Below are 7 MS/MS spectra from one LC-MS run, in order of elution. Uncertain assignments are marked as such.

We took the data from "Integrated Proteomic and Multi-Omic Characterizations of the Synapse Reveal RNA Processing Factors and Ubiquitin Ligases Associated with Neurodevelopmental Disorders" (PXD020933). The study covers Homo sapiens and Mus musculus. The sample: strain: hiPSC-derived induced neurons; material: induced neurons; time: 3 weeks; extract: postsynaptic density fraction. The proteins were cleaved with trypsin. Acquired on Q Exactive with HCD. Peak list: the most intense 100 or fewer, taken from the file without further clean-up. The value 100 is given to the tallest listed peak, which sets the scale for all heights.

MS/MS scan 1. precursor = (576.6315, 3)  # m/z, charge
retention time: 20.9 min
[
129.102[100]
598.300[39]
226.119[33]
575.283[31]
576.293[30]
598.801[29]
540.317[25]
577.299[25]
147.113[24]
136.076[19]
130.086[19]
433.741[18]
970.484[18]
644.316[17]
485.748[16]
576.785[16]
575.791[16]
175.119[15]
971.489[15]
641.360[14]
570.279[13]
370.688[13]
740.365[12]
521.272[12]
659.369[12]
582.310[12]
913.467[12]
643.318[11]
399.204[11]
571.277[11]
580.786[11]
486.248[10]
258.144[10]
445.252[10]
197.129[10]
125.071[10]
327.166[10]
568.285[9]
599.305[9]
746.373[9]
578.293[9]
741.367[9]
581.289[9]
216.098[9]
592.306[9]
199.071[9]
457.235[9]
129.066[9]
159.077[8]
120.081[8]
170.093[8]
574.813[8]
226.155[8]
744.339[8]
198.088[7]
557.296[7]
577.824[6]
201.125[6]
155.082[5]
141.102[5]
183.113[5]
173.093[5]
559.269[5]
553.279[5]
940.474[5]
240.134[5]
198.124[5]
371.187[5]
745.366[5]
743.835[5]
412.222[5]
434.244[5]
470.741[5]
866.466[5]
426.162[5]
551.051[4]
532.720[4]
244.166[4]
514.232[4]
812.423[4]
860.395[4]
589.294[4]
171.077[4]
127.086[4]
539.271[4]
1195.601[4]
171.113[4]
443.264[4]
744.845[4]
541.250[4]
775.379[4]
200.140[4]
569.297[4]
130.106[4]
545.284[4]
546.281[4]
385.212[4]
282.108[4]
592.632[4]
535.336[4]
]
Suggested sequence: GEKELSSEPQTPPAQK with an M+2 precursor
How sure: very strong, 99%
PTMs: none
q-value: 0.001
Interpreted peaks:
mz,ion
129.10,y1-H2O
130.09,y1-NH3
130.11,y1-H2O 13C
147.11,y1
159.08,a2
258.14,y2-NH3
385.21,y7(2+)
433.74,y8(2+)
434.24,y8(2+) 13C
443.26,y4
540.32,y5
557.30,b5
570.28,precursor-NH3(3+)
641.36,y6
644.32,b6
860.40,b8
866.47,y8

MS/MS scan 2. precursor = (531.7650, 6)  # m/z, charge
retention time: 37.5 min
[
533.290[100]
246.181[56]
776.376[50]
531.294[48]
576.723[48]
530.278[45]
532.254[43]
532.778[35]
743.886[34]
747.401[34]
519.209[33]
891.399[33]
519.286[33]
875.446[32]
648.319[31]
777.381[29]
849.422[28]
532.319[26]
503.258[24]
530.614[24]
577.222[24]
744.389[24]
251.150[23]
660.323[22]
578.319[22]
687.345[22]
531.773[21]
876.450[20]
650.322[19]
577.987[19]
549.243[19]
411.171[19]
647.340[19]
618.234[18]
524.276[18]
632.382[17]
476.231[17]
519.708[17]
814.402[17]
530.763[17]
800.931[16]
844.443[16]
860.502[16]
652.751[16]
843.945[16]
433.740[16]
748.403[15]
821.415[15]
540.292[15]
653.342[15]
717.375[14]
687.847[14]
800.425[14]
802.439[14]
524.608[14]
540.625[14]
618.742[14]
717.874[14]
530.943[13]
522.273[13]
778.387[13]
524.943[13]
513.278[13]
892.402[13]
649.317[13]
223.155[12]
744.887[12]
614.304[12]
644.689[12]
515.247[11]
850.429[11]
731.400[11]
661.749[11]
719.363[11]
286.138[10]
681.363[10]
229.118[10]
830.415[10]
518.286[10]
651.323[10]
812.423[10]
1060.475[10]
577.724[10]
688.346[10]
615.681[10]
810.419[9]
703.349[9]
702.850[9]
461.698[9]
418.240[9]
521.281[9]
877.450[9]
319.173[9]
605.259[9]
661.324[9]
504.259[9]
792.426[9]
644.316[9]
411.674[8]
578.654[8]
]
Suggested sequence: HLGHC[+57.0215]TDTDDTSLLGKKDDGLQYRPDVK with an M+1 precursor
How sure: very strong, 99%
PTMs: carbamidomethylation on C5
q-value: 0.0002
Interpreted peaks:
mz,ion
223.16,a2
246.18,y2
251.15,b2
286.14,int(DGL)
411.17,b7(2+)
411.67,b7(2+) 13C
461.70,b8(2+)
519.21,b9(2+)
519.71,b9(2+) 13C
521.28,y13(3+)
532.25,int(YRPD)
540.29,y14(3+)
540.63,y14(3+) 13C
576.72,b10(2+)
577.22,b10(2+) 13C
577.72,b10(2+) 13C2
577.99,y15(3+)
578.32,y15(3+) 13C
578.65,y15(3+) 13C2
605.26,b5
615.68,y16(3+)
618.23,b11-H2O(2+)
644.32,y11-H2O(2+)
644.69,y17(3+)
661.75,b12-H2O(2+)
717.38,y12(2+)
717.87,y12(2+) 13C
800.93,y14-H2O(2+)

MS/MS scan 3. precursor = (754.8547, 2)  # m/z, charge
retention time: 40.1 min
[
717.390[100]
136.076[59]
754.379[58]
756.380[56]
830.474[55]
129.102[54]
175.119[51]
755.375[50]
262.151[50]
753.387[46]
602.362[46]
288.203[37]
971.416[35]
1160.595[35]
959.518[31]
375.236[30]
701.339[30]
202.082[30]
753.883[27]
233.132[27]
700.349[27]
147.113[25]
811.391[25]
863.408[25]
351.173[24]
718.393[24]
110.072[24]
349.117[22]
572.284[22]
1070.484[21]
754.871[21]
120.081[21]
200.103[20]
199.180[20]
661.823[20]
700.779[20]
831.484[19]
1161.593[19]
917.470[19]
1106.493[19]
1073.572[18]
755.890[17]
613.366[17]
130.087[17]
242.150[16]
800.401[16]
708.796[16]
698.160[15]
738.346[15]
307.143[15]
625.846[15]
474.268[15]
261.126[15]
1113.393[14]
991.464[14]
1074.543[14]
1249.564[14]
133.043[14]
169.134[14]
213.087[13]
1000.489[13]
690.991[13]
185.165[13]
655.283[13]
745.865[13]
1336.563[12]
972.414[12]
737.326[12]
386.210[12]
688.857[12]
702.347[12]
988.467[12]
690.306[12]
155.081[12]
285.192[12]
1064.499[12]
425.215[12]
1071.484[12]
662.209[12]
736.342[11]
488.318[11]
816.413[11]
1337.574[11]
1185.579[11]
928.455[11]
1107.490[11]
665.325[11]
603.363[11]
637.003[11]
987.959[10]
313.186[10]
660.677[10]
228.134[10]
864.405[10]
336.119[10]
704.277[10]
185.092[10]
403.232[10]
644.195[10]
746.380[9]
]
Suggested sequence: SGGM[+15.9949]SNELN[+0.9840]NIISR
How sure: very strong, 98%
PTMs: oxidation on M4 and deamidation on N9
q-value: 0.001
Interpreted peaks:
mz,ion
175.12,y1
202.08,b3
262.15,y2
349.12,b4
375.24,y3
488.32,y4
572.28,y10-NH3(2+)
602.36,y5
603.36,y5 13C
662.21,b7-NH3
717.39,y6
718.39,y6 13C
830.47,y7
831.48,y7 13C
959.52,y8
1070.48,b11-CH4SO
1071.48,b11-CH4SO 13C
1160.60,y10
1161.59,y10 13C

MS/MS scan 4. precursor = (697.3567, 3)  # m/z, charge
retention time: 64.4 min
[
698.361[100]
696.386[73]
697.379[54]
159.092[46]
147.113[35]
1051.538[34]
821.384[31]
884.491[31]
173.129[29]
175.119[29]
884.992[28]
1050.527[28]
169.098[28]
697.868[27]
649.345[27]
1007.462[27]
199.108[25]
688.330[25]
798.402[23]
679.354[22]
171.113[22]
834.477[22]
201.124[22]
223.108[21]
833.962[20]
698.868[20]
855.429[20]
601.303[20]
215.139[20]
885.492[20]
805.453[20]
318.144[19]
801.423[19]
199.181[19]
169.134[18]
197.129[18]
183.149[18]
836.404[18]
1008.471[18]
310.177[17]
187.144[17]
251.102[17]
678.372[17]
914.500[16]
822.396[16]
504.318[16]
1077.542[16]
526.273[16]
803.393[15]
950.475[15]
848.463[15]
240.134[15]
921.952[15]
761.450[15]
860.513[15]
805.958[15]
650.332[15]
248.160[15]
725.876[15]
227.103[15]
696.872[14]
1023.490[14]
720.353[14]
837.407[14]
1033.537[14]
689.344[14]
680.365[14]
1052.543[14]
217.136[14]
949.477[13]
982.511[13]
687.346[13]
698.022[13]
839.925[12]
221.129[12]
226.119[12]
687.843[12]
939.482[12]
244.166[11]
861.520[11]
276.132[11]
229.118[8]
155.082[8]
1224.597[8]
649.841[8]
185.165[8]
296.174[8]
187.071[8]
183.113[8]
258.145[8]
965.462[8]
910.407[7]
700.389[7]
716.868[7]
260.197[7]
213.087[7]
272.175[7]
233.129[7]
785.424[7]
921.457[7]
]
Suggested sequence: LPENKLEGTVWTEIDDTK with an M+2 precursor
How sure: moderate, 65%
Interpreted peaks:
mz,ion
147.11,y1
159.09,immonium W
183.15,a2
248.16,y2
678.37,b6-NH3
688.33,y12-H2O(2+)
720.35,y6
803.39,y7-H2O
821.38,y7
982.51,b9
1007.46,y8
1008.47,y8 13C

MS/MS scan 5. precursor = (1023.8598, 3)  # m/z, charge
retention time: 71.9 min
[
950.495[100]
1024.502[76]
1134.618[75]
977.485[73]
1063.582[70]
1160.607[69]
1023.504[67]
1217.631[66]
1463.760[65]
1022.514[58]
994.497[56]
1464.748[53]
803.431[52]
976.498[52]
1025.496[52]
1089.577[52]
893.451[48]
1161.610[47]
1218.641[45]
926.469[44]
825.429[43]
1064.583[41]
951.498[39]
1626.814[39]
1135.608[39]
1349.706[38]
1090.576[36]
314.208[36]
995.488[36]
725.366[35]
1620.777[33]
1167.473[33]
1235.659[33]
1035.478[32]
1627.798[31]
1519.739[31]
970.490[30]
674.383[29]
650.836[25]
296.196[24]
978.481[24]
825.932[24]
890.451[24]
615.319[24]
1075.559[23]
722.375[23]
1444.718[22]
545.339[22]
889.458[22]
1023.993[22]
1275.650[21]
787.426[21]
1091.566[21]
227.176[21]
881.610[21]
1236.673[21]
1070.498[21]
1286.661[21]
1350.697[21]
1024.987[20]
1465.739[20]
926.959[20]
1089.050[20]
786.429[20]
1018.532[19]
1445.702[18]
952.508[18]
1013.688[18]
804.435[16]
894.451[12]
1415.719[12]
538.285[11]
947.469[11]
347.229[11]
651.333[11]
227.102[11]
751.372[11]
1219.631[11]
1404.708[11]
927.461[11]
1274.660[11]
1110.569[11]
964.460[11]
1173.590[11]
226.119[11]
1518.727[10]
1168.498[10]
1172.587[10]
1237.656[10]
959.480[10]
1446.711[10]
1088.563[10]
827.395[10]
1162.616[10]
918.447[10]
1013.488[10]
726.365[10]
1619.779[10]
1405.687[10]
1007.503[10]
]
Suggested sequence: AAPEEARPAPGLGPGAYNNTALFEESGLIR with an M+1 precursor
How sure: weak, 55%
Could also be: AAPEEARPAPGLGPGAYN[+0.9840]NTALFEESGLIR (very weak, 35%)
A deamidated peptide is hard to tell from a heavier isotope of the unmodified one.
Interpreted peaks (top candidate):
mz,ion
226.12,int(APG)
545.34,y5
674.38,y6
725.37,b7
726.37,b7 13C
803.43,y7
804.44,y7 13C
893.45,b9
894.45,b9 13C
926.47,y17(2+)
950.50,y8
951.50,y8 13C
952.51,y8 13C2
994.50,b21-H2O(2+)
1063.58,y9
1064.58,y9 13C
1088.56,y21(2+)
1134.62,y10
1160.61,b12
1161.61,b12 13C
1162.62,b12 13C2
1172.59,y23(2+)
1217.63,b13
1218.64,b13 13C
1235.66,y11
1236.67,y11 13C
1349.71,y12
1463.76,y13
1626.81,y14

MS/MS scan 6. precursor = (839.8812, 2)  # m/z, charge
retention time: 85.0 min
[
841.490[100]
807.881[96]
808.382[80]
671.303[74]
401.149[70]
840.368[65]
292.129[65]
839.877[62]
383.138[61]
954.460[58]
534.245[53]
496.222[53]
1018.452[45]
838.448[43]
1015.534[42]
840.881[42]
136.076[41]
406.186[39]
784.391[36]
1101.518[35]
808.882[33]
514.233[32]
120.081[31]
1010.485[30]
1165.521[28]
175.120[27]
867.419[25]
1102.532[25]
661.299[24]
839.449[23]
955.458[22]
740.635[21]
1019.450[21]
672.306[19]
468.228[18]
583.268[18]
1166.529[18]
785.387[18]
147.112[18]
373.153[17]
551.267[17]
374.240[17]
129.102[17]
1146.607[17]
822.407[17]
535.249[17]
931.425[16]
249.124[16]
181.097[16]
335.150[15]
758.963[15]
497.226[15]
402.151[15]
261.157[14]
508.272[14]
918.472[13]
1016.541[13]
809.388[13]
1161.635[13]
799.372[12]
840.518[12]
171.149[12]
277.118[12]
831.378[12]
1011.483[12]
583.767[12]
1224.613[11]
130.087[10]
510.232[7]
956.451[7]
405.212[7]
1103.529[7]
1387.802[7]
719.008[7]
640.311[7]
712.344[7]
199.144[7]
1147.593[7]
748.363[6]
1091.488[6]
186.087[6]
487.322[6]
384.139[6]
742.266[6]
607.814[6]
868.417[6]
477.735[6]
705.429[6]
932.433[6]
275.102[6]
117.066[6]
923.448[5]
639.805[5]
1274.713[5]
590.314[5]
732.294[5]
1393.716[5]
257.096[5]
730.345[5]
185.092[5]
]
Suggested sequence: C[+39.9949]LGSLFSM[+15.9949]LHQAC[+57.0215]R
How sure: moderate, 75%
Interpreted peaks:
mz,ion
120.08,immonium F
175.12,y1
257.10,b2
335.15,y2
373.15,a4
383.14,b4-H2O
384.14,b4-H2O 13C
401.15,b4
402.15,b4 13C
405.21,int(GSLF)
406.19,y3
496.22,b5-H2O
497.23,b5-H2O 13C
514.23,b5
534.25,y4
535.25,y4 13C
551.27,y9-CH4SO(2+)
583.27,y9(2+)
583.77,y9(2+) 13C
639.81,y10(2+)
640.31,y10(2+) 13C
661.30,b6
671.30,y5
672.31,y5 13C
784.39,y6
807.88,precursor-CH4SO(2+)
808.38,precursor-CH4SO(2+) 13C
808.88,precursor-CH4SO(2+) 13C2
809.39,precursor-CH4SO(2+) 13C3
839.88,precursor(2+)
867.42,y7-CH4SO
868.42,y7-CH4SO 13C
931.43,y7
932.43,y7 13C
954.46,y8-CH4SO
955.46,y8-CH4SO 13C
1018.45,y8
1019.45,y8 13C
1165.52,y9
1166.53,y9 13C

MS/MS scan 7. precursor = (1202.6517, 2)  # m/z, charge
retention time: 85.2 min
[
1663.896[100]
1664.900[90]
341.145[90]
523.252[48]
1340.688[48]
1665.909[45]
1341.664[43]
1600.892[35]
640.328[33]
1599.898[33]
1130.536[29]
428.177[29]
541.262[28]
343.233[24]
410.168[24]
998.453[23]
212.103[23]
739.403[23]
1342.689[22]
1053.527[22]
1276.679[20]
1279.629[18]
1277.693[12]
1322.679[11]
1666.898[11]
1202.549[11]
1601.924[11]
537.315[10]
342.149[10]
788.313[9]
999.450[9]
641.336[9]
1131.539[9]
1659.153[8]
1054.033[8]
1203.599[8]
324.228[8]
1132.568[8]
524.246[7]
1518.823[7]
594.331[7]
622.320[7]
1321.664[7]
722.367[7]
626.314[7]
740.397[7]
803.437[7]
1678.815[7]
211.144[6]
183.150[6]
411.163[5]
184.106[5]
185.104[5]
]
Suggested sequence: VVPNESIPIIPIPDDM[+15.9949]EAIPVK with an M+2 precursor
How sure: strong, 90%
PTMs: oxidation on M16
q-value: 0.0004
Interpreted peaks:
mz,ion
324.23,int(IPI)
341.15,int(PNE)
342.15,int(PNE) 13C
343.23,y3
428.18,int(PNES)
541.26,int(PNESI)
622.32,y11(2+)
626.31,b6
722.37,b7-NH3
739.40,b7
803.44,y7
1130.54,y10
1131.54,y10 13C
1276.68,y12-CH4SO
1277.69,y12-CH4SO 13C
1322.68,y12-H2O
1340.69,y12
1599.90,y15-CH4SO
1600.89,y15-CH4SO 13C
1663.90,y15
1664.90,y15 13C
1665.91,y15 13C2